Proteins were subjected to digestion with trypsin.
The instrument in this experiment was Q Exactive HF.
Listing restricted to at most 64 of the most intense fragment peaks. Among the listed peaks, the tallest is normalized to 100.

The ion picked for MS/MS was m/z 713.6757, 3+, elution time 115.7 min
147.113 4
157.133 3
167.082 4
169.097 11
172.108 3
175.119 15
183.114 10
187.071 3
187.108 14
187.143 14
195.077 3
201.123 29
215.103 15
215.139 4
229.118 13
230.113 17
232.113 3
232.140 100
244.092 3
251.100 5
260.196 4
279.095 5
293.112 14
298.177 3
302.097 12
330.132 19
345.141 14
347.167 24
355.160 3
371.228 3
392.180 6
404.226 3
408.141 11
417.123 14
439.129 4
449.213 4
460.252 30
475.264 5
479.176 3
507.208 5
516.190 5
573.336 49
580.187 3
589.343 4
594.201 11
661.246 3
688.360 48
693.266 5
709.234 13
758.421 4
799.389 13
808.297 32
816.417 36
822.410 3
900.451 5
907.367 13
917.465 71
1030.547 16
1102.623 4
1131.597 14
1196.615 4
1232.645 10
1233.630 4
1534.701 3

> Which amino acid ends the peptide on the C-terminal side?
Arginine (R).

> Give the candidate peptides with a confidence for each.
VDDADYEVTTITQDIIDGR (confidence 0.99)

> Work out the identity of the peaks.
175.119 → y1
183.114 → int VT-H2O
187.071 → int DA
187.108 → a2
187.143 → int TI-CO
201.123 → int VT
215.103 → b2
215.139 → int TI
229.118 → int EV
230.113 → int TQ
232.140 → y2
244.092 → int QD
251.100 → int DY-CO
279.095 → int DY
293.112 → int YE
302.097 → int DDA
330.132 → b3
345.141 → int TQD
347.167 → y3
392.180 → int YEV
408.141 → int DYE
417.123 → int DDAD
460.252 → y4
479.176 → int ADYE
507.208 → int DYEV
516.190 → b5
573.336 → y5
661.246 → b6-H2O
688.360 → y6
799.389 → y7-NH3
808.297 → b7
816.417 → y7
907.367 → b8
917.465 → y8
1030.547 → y9
1131.597 → y10
1232.645 → y11
1233.630 → y11 iso1

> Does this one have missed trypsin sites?
It has none.

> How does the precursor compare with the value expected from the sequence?
A theoretical m/z of 713.6745 puts the error at +1.8 ppm.